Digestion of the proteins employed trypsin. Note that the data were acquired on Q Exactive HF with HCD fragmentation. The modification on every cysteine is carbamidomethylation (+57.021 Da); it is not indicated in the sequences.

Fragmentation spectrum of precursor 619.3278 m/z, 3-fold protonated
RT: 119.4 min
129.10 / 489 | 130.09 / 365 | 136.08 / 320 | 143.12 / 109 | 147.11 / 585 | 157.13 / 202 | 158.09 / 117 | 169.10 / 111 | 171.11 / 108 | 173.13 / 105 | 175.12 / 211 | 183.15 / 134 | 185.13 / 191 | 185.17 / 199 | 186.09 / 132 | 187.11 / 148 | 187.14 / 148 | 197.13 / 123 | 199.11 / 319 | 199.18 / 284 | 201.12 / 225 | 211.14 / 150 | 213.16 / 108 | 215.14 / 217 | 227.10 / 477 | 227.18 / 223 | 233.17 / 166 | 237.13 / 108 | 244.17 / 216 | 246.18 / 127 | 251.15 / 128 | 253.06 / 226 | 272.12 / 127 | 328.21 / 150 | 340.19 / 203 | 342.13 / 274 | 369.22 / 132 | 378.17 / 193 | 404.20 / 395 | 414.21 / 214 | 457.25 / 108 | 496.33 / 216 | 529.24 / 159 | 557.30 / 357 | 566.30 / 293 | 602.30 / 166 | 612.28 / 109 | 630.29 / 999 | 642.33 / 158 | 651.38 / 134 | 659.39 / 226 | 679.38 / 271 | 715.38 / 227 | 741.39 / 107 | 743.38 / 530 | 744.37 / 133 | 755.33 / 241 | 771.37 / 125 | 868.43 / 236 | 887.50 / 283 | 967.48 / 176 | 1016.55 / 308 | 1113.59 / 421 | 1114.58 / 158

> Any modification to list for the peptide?
Yes (oxidation on M3).

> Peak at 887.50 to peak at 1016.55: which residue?
Gap of 129.05 observed, consistent with residue mass 129.04 for glutamate (E).

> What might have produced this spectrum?
KGM[Oxidation]APELPEDLYHLVK - 0.99

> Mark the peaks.
y1-H2O at 129.10, y1-NH3 at 130.09, imm(Y) at 136.08, y1 at 147.11, b2-NH3 at 169.10, y2 at 246.18, int. PED at 342.13, b4 at 404.20, int. LYH at 414.21, y4 at 496.33, int. DLYH at 529.24, y9(2+) at 557.30, b6-CH4SO at 566.30, a6 at 602.30, b6-H2O at 612.28, b6 at 630.29, y5 at 659.39, b7-CH4SO at 679.38, a7 at 715.38, b7 at 743.38, y7 at 887.50, y8 at 1016.55, y9 at 1113.59

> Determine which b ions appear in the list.
b4, b6 and b7.